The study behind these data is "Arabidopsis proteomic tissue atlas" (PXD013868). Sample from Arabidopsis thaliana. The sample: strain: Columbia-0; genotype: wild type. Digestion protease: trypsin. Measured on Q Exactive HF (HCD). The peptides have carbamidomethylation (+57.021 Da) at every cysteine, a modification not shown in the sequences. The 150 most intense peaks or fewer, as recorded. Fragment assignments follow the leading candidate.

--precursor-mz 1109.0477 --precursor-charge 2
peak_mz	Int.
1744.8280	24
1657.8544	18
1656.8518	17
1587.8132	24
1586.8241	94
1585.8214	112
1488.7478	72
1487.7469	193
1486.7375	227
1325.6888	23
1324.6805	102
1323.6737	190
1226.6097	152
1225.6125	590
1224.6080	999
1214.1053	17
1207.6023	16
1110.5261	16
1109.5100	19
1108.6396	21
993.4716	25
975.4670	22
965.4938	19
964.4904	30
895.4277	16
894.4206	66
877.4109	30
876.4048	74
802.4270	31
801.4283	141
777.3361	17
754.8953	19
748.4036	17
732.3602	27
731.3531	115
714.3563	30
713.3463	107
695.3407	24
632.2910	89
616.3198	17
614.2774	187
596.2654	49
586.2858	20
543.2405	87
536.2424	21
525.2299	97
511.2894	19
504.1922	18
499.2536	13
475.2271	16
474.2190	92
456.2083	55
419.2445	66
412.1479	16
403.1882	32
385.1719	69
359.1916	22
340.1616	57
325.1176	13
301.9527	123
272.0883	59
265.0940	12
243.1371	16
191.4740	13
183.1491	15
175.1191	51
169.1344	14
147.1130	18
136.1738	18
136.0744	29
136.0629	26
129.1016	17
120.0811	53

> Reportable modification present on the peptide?
The answer is no.

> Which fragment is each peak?
ion	m/z
y1 +R	175.1191
y3 +LM	419.2445
y7	801.4283
y8 +Y	964.4904
y10 +PY	1224.6080
y11 +V	1323.6737
y12 +Y	1486.7375
y13 +V	1585.8214
y14 +A	1656.8518
b4	403.1882
b5 +A	474.2190
b7 +SA	632.2910
b8 +V	731.3531
b9 +Y	894.4206
b3-H2O	272.0883
b4-H2O	385.1719
b5-H2O	456.2083
b6-H2O	543.2405
b7-H2O	614.2774
b8-H2O	713.3463
b9-H2O	876.4048
b10-H2O	975.4670
internal-SSLA	359.1916
imm. Y	136.0744
b5 M+1	475.2271
b8-H2O M+1	714.3563
b8 M+1	732.3602
y7 M+1	802.4270
b9-H2O M+1	877.4109
b9 M+1	895.4277
y8 M+1	965.4938
y10 M+1	1225.6125
y10 M+2	1226.6097
y11 M+1	1324.6805
y11 M+2	1325.6888
y12 M+1	1487.7469
y12 M+2	1488.7478
y13 M+1	1586.8241
y14 M+1	1657.8544

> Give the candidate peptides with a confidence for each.
- DSSLASAVYVPYYPGLDLMR 99%

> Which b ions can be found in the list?
b4, b5, b7, b8 and b9.

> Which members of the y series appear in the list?
y1, y3, y7, y8, y10, y11, y12, y13 and y14.